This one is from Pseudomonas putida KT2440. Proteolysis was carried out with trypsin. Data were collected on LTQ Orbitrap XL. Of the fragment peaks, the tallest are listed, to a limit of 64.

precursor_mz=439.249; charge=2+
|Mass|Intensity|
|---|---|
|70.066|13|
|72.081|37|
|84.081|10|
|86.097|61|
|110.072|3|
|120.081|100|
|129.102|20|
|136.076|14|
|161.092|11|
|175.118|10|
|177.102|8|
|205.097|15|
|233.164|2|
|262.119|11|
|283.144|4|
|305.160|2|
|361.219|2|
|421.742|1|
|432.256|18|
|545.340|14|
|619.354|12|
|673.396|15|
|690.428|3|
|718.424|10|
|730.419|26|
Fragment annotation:
72.081,Imm-V
86.097,Imm-L/I
120.081,Imm-F
175.118,y1
177.102,a2
205.097,b2
262.119,b3
361.219,y3
432.256,y4
545.340,y5
673.396,y7
730.419,y8
Putative peptide: FGGALASVR, high
Mods: none
Theoretical neutral mass: 876.4818 Da
Matched intensity: 75%
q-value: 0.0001
Source protein: Beta-ketoadipyl-CoA thiolase (pcaF-I, Q88N39)
Residues: 17-25
Taxon: Pseudomonas putida
Neutral mass: 876.483 Da
Residues whose order the peaks leave open: S7-V8